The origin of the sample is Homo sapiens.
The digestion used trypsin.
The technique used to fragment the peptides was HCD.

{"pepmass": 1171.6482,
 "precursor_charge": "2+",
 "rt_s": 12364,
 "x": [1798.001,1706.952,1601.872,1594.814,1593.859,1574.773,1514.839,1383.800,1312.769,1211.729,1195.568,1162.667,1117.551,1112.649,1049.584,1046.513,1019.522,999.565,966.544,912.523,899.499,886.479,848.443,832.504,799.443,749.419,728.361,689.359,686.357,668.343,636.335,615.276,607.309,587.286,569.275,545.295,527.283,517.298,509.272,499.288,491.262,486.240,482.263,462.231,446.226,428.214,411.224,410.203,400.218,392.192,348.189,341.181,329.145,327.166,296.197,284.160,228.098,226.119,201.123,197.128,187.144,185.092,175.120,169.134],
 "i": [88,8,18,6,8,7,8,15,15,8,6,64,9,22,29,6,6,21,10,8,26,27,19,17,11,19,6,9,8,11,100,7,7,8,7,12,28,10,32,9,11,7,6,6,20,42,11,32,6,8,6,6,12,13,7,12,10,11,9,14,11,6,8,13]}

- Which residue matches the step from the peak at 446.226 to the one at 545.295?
  The residue matching the gap of 99.069 is valine (V), residue mass 99.068.

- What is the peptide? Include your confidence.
  VTTGSVPVSMATVIIHIPQYTK
Estimated confidence: 0.99

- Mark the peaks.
  - 411.224: y3
- 636.335: y5
- 749.419: y6
- 886.479: y7
- 999.565: y8
- 1112.649: y9
- 1312.769: y11
- 1383.800: y12
- 1514.839: y13
- 1601.872: y14
- 1798.001: y16
- 899.499: y16++
- 201.123: b2
- 446.226: b5
- 545.295: b6
- 1593.859: b16
- 1706.952: b17
- 966.544: b19++
- 284.160: b3-H2O
- 341.181: b4-H2O
- 428.214: b5-H2O
- 527.283: b6-H2O
- 517.298: a6
- 169.134: internal-VP-CO
- 197.128: internal-VP
- 226.119: internal-PQ
- 296.197: internal-VPV
- 486.240: internal-PVSMA
- 587.286: internal-PVSMAT